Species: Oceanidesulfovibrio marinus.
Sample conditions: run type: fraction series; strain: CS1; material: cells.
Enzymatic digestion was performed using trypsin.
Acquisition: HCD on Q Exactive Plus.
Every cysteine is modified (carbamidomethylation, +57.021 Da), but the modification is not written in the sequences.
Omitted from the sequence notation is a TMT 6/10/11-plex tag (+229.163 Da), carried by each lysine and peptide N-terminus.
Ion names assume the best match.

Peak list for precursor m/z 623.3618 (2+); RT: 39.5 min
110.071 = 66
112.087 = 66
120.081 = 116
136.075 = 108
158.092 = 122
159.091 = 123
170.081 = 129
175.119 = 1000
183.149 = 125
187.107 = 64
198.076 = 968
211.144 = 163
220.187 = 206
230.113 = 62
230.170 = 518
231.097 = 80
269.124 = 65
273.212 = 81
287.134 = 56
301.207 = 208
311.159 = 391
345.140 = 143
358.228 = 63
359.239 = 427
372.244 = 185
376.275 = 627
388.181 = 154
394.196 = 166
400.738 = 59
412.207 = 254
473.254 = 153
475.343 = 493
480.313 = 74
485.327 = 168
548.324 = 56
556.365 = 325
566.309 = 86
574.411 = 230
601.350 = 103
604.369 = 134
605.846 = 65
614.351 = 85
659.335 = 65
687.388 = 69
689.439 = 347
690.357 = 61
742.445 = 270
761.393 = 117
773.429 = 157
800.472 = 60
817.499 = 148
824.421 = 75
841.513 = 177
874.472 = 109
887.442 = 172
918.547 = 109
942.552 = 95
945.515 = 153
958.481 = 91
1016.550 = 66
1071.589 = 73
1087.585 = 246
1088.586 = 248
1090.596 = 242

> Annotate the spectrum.
y1 +R at 175.119 | y5 at 690.357 | y6 +A at 761.393 | y7 +L at 874.472 | y8 +A at 945.515 | b1 +A at 301.207 | b2 +A at 372.244 | b3 +L at 485.327 | b4 +A at 556.365 | b5 +W at 742.445 | b6 +V at 841.513 | b7 +T at 942.552 | y1-NH3 at 158.092 | y2-NH3 at 287.134 | y3-NH3 at 388.181 | a1 at 273.212 | parent-H2O++ at 614.351 | imm(R-NH3) at 112.087 | imm(W) at 159.091 | intact tag at 230.170

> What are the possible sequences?
AALAWVTER (99%)
Likely interfering peptide: QDWIDAIR (2+), giving y3 at 359.239 | b2 at 473.254 | b3 at 659.335 | y6 at 773.429 | b5 at 887.442 | b6 at 958.481